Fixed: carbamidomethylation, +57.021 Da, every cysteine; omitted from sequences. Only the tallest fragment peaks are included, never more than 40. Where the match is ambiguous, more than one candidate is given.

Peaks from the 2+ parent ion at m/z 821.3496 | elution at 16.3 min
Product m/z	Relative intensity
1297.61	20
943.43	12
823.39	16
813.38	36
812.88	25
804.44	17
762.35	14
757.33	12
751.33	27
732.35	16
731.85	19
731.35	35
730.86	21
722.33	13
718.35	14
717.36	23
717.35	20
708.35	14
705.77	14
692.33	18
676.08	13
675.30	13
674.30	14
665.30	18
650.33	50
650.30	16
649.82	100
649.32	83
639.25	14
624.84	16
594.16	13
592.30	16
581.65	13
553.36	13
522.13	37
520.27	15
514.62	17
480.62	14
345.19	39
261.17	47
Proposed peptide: unknown
Neutral mass: 1640.685 Da

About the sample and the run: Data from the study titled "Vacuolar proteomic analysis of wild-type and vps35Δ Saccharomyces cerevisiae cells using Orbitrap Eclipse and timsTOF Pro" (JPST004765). Taxonomy: Saccharomyces cerevisiae. Vacuoles isolated from stationary-phase yeast cells; label-free LC-MS/MS acquired on Orbitrap Eclipse and timsTOF Pro for cross-validation. The sample was digested using trypsin. Fragment m/z values are accurate only to about 0.5.